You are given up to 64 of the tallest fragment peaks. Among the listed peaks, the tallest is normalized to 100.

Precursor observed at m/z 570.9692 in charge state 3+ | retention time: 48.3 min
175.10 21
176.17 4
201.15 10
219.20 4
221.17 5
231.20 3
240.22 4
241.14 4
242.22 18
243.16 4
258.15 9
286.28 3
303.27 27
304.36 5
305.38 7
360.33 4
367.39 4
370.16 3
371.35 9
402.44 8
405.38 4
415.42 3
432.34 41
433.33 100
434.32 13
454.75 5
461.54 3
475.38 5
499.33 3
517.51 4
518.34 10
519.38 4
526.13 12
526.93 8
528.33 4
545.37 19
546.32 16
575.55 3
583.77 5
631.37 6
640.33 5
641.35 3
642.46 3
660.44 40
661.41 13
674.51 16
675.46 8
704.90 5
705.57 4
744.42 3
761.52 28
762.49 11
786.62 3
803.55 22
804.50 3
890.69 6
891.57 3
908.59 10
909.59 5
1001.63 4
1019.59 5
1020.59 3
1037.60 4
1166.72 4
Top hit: (+304.21)-QLQEFTDLEQR
P(correct): 0.99
PTMs: an iTRAQ 8-plex tag on the N-terminus; Elemental formula: C67[13C]7H119N20[15N]O25; Calculated monoisotopic mass: 1709.8891 Da; Precursor mass error: -2.0 ppm; Cleavages seen: 9 of 10; Order taken from the database: L2-Q3
Peak assignments: 175.10: y1, 286.28: y2-NH3, 303.27: y2, 405.38: a1, 432.34: y3, 433.33: b1, 434.32: b1 M+1, 454.75: y7++, 518.34: a2, 526.13: b6++, 545.37: y4, 660.44: y5, 661.41: y5 M+1, 674.51: b3, 675.46: b3 M+1, 744.42: y6-NH3, 761.52: y6, 762.49: y6 M+1, 803.55: b4, 804.50: b4 M+1, 908.59: y7, 909.59: y7 M+1, 1019.59: y8-H2O, 1037.60: y8, 1166.72: b7

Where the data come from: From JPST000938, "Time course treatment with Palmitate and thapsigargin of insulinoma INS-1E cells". Species sampled: Rattus rattus. The sample: material: INS-1E insulinoma cells; strain: INS-1E. Proteins were subjected to digestion with trypsin. For these measurements the instrument was LTQ Orbitrap Velos and fragmentation was done by CID. The fragment scans are low resolution (about ±0.5 m/z).